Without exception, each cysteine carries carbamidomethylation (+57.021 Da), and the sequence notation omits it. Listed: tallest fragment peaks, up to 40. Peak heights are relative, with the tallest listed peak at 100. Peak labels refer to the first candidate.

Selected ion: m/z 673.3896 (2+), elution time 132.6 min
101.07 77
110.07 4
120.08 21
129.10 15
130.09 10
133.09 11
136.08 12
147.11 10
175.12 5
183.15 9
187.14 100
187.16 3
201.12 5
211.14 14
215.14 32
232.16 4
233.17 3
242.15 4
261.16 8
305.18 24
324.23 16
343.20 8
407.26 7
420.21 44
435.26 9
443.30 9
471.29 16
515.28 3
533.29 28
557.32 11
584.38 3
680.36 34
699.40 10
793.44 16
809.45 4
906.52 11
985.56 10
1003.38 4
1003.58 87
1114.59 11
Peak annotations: 147.11 (y1 +K) | 305.18 (y3 +SA) | 420.21 (y4 +N[Deamidated]) | 533.29 (y5 +I) | 680.36 (y6 +F) | 793.44 (y7 +L) | 906.52 (y8 +L) | 1003.58 (y9 +P) | 215.14 (b2 +TL) | 343.20 (b3 +Q) | 129.10 (y1-H2O) | 130.09 (y1-NH3) | 201.12 (y2-NH3) | 515.28 (y5-H2O) | 985.56 (y9-H2O) | 557.32 (y10-H2O²⁺) | 187.14 (a2) | 183.15 (int(PL-CO)) | 211.14 (int(PL)) | 233.17 (int(LF-CO)) | 242.15 (int(LQ)) | 261.16 (int(LF)) | 324.23 (int(PLL)) | 471.29 (int(PLLF)) | 584.38 (int(PLLFI)) | 699.40 (int(PLLFIN[Deamidated])) | 101.07 (imm. Q) | 120.08 (imm. F)
What it could be:
* TLQPLLFIN[Deamidated]SAK | confident
Modifications: deamidation on N9; Molecular formula: C63H104N14O18; Share of listed intensity explained: 88%; Bonds covered: 9 of 11; Neutral mass: 1344.765 Da

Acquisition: Proteolysis was carried out with trypsin. What were the spectra measured on? Q Exactive Plus.